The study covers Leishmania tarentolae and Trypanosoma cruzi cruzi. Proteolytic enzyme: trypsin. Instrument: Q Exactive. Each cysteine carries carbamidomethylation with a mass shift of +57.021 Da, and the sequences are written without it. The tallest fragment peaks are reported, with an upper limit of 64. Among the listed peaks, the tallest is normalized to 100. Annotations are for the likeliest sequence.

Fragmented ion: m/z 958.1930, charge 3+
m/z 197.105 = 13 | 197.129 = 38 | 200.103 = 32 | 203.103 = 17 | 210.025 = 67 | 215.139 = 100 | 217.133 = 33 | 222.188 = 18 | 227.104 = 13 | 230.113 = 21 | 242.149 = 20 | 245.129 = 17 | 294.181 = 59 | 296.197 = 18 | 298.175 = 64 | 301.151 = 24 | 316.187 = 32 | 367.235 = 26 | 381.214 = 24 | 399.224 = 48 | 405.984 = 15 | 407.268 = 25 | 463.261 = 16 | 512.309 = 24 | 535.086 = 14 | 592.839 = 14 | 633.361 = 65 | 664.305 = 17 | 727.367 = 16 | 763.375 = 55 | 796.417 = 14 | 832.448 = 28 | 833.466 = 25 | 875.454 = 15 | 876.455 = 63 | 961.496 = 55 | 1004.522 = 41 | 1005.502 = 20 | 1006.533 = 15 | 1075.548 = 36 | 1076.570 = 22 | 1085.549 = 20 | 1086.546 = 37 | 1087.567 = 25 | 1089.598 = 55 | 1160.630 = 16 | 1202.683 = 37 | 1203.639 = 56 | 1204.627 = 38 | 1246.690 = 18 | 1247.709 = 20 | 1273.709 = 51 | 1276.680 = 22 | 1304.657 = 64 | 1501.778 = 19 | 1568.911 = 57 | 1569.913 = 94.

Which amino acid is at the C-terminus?
That is lysine (K).

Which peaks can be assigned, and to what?
197.11  b2-NH3
197.13  internal PV
200.10  internal QA
227.10  internal PE
230.11  internal QT
242.15  internal LQ
294.18  y2
296.20  internal PVV
298.18  internal TPV
301.15  internal AQT
367.24  internal PVVA
381.21  y6(2+)
407.27  y3
592.84  y10-H2O(2+)
633.36  y5
664.31  b6
763.38  b7
832.45  y7
876.46  b8
961.50  y8
1004.52  b9
1075.55  b10
1089.60  y9
1160.63  b22-NH3(2+)
1202.68  y10
1273.71  y11
1304.66  b12
1568.91  y14
1569.91  y14 isotope

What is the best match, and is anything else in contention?
GRYASEVLQAQTPVVALKEAQPELFK
Probability: 0.99
Alternatives: none found

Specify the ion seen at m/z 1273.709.
The ion y11 gives the peak at m/z 1273.709; it corresponds to the last 11 residues (ALKEAQPELFK), charge 1+.

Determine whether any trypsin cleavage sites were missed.
Yes, 2; the enzyme did not cut after R2 and K18.